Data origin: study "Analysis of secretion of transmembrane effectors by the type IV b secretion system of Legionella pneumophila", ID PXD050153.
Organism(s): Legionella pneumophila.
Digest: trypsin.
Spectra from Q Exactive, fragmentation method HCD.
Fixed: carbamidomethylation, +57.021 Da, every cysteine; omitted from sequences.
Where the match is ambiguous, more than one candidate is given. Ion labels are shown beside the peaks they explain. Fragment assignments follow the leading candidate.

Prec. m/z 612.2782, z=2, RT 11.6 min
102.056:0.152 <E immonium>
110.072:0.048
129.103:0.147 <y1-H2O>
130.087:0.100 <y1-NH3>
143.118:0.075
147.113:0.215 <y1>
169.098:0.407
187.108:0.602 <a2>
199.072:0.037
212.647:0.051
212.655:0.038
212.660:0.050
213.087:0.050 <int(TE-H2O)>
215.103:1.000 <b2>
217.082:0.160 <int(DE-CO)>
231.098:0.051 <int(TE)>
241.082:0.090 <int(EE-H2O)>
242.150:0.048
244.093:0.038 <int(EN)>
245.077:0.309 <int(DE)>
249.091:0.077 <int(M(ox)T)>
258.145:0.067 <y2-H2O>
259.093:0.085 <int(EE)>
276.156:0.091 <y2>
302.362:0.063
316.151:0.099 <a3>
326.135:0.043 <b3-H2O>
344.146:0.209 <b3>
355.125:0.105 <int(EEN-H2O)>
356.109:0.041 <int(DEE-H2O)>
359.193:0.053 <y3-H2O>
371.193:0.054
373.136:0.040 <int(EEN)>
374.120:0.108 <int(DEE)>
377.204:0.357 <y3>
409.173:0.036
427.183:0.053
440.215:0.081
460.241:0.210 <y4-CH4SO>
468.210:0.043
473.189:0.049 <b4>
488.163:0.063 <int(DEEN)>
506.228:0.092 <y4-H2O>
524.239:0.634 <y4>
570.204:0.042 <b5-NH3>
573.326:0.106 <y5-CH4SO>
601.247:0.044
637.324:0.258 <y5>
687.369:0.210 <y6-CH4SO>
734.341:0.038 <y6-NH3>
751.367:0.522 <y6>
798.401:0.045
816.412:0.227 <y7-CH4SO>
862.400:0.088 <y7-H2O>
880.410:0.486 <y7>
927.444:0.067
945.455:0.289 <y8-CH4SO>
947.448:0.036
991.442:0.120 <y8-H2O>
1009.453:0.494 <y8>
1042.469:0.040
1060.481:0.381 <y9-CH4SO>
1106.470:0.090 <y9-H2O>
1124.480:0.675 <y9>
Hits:
- VDEENIM(ox)TEK: 99%
Error: +2.5 ppm
Bond coverage: 9 of 9
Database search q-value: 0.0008
Order taken from the database: none